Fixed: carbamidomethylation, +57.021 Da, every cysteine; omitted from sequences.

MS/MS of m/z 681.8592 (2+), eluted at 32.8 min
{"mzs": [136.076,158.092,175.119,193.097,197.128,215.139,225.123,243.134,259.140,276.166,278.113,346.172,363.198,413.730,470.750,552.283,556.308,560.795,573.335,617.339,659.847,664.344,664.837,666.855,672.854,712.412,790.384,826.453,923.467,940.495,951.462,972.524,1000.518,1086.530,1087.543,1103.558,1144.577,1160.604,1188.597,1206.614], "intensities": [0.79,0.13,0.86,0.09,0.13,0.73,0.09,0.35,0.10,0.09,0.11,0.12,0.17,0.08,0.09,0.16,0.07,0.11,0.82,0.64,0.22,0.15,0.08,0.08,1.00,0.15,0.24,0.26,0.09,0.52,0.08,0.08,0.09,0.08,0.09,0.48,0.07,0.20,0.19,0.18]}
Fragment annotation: 672.85 -> parent-H2O 2+ | 175.12 -> y1 | 573.34 -> y5 | 136.08 -> imm. Y | 215.14 -> a2 | 617.34 -> y10 2+ | 940.50 -> y8-NH3 | 1103.56 -> y9-NH3 | 243.13 -> b2 | 826.45 -> y7-NH3 | 790.38 -> b6 | 1160.60 -> a10 | 1188.60 -> b10 | 363.20 -> y3 | 552.28 -> y9-NH3 2+ | 712.41 -> y6-NH3 | 158.09 -> y1-NH3 | 346.17 -> y3-NH3 | 560.80 -> y9 2+ | 278.11 -> int. YN | 259.14 -> y2-NH3 | 470.75 -> y8-NH3 2+ | 1000.52 -> b8 | 1087.54 -> b9 | 225.12 -> b2-H2O | 276.17 -> y2 | 972.52 -> a8 | 413.73 -> y7-NH3 2+ | 556.31 -> y5-NH3
Possible identities:
- ELYNNRPISTR | 99%
PTMs: none | Theoretical neutral mass: 1361.7052 Da | Matched intensity: 88% | Backbone bonds with an ion: 6 of 10 | Precursor neutral mass: 1361.704 Da | Peptide ends: one end was not made by the enzyme

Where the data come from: The sample: organism: Metallosphaera javensis; material: whole cells; treatment: none (host monoculture). Protease for the digest: trypsin. Mass spectrometer: Orbitrap Exploris 480. Fragmentation method: HCD.